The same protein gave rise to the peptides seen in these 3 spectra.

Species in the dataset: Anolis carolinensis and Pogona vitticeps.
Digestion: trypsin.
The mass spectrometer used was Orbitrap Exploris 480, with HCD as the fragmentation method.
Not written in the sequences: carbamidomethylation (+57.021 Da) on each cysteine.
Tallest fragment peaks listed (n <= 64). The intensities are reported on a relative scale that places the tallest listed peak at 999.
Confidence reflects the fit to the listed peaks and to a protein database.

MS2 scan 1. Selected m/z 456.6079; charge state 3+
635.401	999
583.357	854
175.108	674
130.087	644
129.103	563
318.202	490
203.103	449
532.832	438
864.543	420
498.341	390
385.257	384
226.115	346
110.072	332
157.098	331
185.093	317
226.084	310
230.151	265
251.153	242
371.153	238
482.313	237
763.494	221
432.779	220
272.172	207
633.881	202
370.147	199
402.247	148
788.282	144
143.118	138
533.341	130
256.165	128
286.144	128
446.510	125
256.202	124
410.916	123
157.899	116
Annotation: {"272.172": "y_2 +PR", "385.257": "y_3 +L", "498.341": "y_4 +I", "635.401": "y_5 +H", "318.202": "y_5 2+", "763.494": "y_6 +K", "864.543": "y_7 +T", "432.779": "y_7 2+", "482.313": "y_8 2+ +V", "532.832": "y_9 2+ +T", "583.357": "y_10 2+ +T", "633.881": "y_11 2+ +T", "203.103": "b_2 +TT", "185.093": "b_2-H2O", "286.144": "b_3-H2O", "175.108": "a_2", "230.151": "TK internal", "251.153": "HI internal", "110.072": "immonium H"}
Best candidate: TTTTVTKHILPR (very high)

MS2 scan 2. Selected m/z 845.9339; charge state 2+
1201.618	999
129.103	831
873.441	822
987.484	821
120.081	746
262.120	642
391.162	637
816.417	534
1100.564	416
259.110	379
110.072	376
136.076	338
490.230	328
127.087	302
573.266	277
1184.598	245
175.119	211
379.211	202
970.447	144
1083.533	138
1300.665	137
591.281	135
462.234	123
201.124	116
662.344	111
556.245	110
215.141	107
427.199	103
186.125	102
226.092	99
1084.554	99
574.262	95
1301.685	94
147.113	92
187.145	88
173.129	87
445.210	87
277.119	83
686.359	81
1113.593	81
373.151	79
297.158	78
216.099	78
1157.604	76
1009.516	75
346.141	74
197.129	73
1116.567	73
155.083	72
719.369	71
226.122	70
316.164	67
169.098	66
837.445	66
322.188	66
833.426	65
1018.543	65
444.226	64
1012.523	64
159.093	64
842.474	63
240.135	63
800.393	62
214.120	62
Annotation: {"175.119": "y_1 +R", "322.188": "y_2 +F", "379.211": "y_3 +G", "662.344": "y_5 +PW", "719.369": "y_6 +G", "816.417": "y_7 +P", "873.441": "y_8 +G", "987.484": "y_9 +N", "1100.564": "y_10 +L", "1201.618": "y_11 +T", "277.119": "b_2 +(ac)-SF", "391.162": "b_3 +N", "490.230": "b_4 +V", "591.281": "b_5 +T", "970.447": "y_9-NH3", "1083.533": "y_10-NH3", "1184.598": "y_11-NH3", "259.110": "b_2-H2O", "373.151": "b_3-H2O", "573.266": "b_5-H2O", "686.359": "b_6-H2O", "800.393": "b_7-H2O", "462.234": "a_4", "127.087": "GP-CO internal", "155.083": "GP internal", "173.129": "VT-CO internal", "186.125": "NV-CO internal", "187.145": "TL-CO internal", "197.129": "TL-H2O internal", "201.124": "VT internal", "214.120": "NV internal", "215.141": "TL internal", "262.120": "FN internal", "120.081": "immonium F", "159.093": "immonium W"}
Best candidate: (ac)-SFNVTLNGPGPWGFR (high)

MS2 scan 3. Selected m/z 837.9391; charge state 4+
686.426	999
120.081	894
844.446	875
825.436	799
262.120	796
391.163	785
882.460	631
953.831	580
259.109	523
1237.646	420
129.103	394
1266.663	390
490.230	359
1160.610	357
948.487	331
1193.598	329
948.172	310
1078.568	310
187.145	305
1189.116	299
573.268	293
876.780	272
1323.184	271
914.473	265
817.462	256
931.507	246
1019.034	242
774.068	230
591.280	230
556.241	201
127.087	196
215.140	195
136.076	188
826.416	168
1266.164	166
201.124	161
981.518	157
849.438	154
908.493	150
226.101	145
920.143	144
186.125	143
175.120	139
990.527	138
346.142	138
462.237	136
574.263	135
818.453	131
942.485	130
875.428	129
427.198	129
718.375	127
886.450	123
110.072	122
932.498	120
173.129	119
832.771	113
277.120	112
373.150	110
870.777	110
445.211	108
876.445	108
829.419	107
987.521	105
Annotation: {"175.120": "y_1 +R", "686.426": "y_6", "817.462": "y_7 +M", "931.507": "y_8 +N", "1078.568": "y_9 +F", "1193.598": "y_10 +D", "718.375": "y_13 2+ +GGK", "990.527": "y_17 2+", "1019.034": "y_18 2+ +G", "1160.610": "y_20 2+ +PW", "774.068": "y_20 3+", "1189.116": "y_21 2+ +G", "1237.646": "y_22 2+ +P", "825.436": "y_22 3+", "1266.164": "y_23 2+ +G", "844.446": "y_23 3+", "1323.184": "y_24 2+ +N", "882.460": "y_24 3+", "920.143": "y_25 3+ +L", "953.831": "y_26 3+ +T", "277.120": "b_2 +(ac)-SF", "391.163": "b_3 +N", "490.230": "b_4 +V", "591.280": "b_5 +T", "875.428": "b_8 +LNG", "914.473": "y_8-NH3", "908.493": "y_16-NH3 2+", "981.518": "y_17-H2O 2+", "259.109": "b_2-H2O", "373.150": "b_3-H2O", "573.268": "b_5-H2O", "948.487": "b_17-H2O 2+", "462.237": "a_4", "173.129": "VT-CO internal", "186.125": "GK internal", "187.145": "TL-CO internal", "201.124": "VT internal", "215.140": "TL internal", "262.120": "FN internal", "120.081": "immonium F", "1266.663": "y_23 2+ isotope"}
Best candidate: (ac)-SFNVTLNGPGPWGFRLQGGKDFNMPLTISR (high)

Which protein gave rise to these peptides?
LIM domain-binding protein 3 isoform X1 (LDB3, A0A6J0ULN4, Pogona vitticeps).

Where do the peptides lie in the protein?
SFNVTLNGPGPWGFR (2-16), SFNVTLNGPGPWGFRLQGGKDFNMPLTISR (2-31), TTTTVTKHILPR (560-571).

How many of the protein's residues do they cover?
The covered part amounts to 42 of 795 residues (5%).